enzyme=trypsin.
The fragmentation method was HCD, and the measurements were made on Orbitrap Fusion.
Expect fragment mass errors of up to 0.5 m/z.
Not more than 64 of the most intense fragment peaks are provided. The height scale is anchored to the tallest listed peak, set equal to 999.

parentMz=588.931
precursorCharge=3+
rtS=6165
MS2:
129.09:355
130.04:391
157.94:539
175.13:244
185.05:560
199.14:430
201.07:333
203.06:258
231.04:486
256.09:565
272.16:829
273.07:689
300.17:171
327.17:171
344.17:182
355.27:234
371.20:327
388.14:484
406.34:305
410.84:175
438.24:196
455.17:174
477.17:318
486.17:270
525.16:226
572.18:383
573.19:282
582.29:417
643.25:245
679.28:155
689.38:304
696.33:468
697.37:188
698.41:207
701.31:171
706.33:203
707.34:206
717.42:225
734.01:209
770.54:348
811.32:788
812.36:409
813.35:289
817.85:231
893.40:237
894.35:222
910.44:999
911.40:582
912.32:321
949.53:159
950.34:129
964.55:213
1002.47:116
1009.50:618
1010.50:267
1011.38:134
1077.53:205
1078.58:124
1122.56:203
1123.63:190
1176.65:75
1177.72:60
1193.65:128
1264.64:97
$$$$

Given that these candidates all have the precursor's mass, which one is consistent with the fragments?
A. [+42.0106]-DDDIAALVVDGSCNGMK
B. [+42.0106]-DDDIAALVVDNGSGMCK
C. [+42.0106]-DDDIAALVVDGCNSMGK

Choose B, [+42.0106]-DDDIAALVVDNGSGMCK. b and y ions that find a matching peak: 14 for A, 17 for B and 14 for C.

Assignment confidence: 99%
Annotated peaks:
129.09,y1-H2O
130.04,a1
157.94,b1
388.14,b3
406.34,y8 2+
438.24,y4
525.16,y5
572.18,b5
582.29,y6
643.25,b6
679.28,y7-NH3
689.38,y14 2+
696.33,y7
697.37,y7 isotope
811.32,y8
812.36,y8 isotope
893.40,y9-NH3
910.44,y9
911.40,y9 isotope
1009.50,y10
1010.50,y10 isotope
1122.56,y11
1176.65,y12-NH3
1177.72,y12-NH3 isotope
1193.65,y12
1264.64,y13